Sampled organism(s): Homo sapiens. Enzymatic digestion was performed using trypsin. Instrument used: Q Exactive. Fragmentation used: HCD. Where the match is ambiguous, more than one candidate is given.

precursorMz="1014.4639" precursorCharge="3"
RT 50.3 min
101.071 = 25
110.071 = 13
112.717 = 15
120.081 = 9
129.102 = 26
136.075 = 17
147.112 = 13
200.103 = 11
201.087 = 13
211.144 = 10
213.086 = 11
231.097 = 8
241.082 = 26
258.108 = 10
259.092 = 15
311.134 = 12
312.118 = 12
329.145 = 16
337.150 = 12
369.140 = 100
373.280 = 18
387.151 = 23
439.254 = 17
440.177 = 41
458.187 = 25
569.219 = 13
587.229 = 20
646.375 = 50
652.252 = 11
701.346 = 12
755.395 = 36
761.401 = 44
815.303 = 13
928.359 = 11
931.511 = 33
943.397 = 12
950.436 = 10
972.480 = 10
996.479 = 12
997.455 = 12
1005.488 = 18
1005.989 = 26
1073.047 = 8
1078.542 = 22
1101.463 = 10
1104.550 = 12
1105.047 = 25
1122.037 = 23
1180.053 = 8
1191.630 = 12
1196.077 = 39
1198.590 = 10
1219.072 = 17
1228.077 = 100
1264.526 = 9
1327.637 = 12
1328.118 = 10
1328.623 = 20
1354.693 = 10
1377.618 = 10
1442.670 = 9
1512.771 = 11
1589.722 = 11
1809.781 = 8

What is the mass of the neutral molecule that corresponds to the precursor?
Applying (m/z − 1.00728) × 3 yields 3040.370 Da.

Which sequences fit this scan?
EEQAEPDGTEEADKSAYLM[+15.9949]GLN[+0.9840]SADLLK
P(correct): 99%

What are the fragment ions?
{"b3-H2O": 369.14, "y23^2+": 1228.08, "y6": 646.38, "y7": 761.40, "b4-H2O": 440.18, "y23-CH4SO^2+": 1196.08, "y9": 931.51, "y1-H2O": 129.10, "b2-H2O": 241.08, "b4": 458.19, "Q immonium": 101.07, "y21^2+": 1122.04, "b3": 387.15, "y10": 1078.54, "b5": 587.23, "y25^2+ M+1": 1328.62, "y3": 373.28, "y23-H2O^2+": 1219.07, "Y immonium": 136.08, "internal EQA": 329.15, "b2": 259.09, "y1": 147.11, "internal AE": 201.09, "b5-H2O": 569.22, "y11": 1191.63, "internal EQA-H2O": 311.13, "internal QA": 200.10, "internal PD": 213.09, "y14": 1512.77, "y12": 1354.69, "y25^2+": 1328.12, "internal EQ": 258.11, "a2": 231.10}

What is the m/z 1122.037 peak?
m/z 1122.037, ion y21^2+, the last 21 residues (GTEEADKSAYLMGLNSADLLK), charge 2+.